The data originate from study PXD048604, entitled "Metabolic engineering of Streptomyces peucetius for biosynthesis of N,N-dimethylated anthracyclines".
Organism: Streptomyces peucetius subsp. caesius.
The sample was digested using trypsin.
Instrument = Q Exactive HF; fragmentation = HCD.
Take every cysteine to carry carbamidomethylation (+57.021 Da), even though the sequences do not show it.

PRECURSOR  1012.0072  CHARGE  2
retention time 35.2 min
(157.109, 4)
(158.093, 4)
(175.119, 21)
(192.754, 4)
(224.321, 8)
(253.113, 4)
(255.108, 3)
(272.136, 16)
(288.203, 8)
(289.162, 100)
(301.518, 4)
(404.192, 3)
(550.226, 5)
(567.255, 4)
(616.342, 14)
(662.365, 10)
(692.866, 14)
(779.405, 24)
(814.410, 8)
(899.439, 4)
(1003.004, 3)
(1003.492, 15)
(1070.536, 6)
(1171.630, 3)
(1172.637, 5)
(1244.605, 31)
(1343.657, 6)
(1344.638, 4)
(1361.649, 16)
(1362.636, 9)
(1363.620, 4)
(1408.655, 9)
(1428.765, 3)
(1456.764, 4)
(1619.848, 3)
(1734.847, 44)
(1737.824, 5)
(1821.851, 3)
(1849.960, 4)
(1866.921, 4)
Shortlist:
1) ALTGYRPANQGDVLYDNR: 90%
Calculated monoisotopic mass: 2021.9919 Da; Precursor error: +3.9 ppm; Backbone bonds with an ion: 8 of 17; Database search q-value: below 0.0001; Order not shown by the fragments: A1-T3, G4-R6, P7-D12
Ions assigned: 289.162 [y2], 1734.847 [b16], 1244.605 [b12], 779.405 [y6], 175.119 [y1], 272.136 [y2-NH3], 1361.649 [y12], 1003.492 [p-NH3^2+], 662.365 [b6], 1343.657 [b13], 1737.824 [y15], 550.226 [y4-NH3], 1456.764 [b14], 158.093 [y1-NH3], 567.255 [y4], 1344.638 [y12-NH3], 157.109 [y1-H2O], 404.192 [y3], 1821.851 [y16-NH3], 1003.004 [p-H2O^2+], 1428.765 [a14]